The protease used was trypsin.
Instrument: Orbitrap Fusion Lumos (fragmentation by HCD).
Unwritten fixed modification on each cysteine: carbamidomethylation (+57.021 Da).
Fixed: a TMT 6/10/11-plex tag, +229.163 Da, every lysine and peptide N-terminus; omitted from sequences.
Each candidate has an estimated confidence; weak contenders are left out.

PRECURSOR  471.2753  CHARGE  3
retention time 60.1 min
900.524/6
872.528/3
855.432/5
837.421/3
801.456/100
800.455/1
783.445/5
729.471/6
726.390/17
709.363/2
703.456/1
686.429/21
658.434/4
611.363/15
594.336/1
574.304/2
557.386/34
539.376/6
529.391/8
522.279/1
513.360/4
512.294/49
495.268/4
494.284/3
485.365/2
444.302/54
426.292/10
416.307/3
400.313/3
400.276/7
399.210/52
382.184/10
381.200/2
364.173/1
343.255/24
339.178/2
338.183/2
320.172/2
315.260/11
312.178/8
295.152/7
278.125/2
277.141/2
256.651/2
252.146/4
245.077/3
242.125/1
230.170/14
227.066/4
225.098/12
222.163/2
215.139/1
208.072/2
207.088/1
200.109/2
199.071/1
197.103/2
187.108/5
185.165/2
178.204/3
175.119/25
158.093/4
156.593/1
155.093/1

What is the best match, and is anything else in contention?
ITLEDVISHR (prob. 99%)

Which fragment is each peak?
175.119 y1
312.178 y2
156.593 y2++
399.210 y3
200.109 y3++
512.294 y4
256.651 y4++
611.363 y5
726.390 y6
855.432 y7
343.255 b1
444.302 b2
557.386 b3
686.429 b4
801.456 b5
900.524 b6
158.093 y1-NH3
295.152 y2-NH3
381.200 y3-H2O
382.184 y3-NH3
494.284 y4-H2O
495.268 y4-NH3
594.336 y5-NH3
709.363 y6-NH3
837.421 y7-H2O
426.292 b2-H2O
539.376 b3-H2O
783.445 b5-H2O
315.260 a1
416.307 a2
529.391 a3
658.434 a4
872.528 a6
197.103 internal SH-CO
207.088 internal SH-H2O
215.139 internal TL
225.098 internal SH
227.066 internal ED-H2O
245.077 internal ED
320.172 internal ISH-H2O
338.183 internal ISH
230.170 intact tag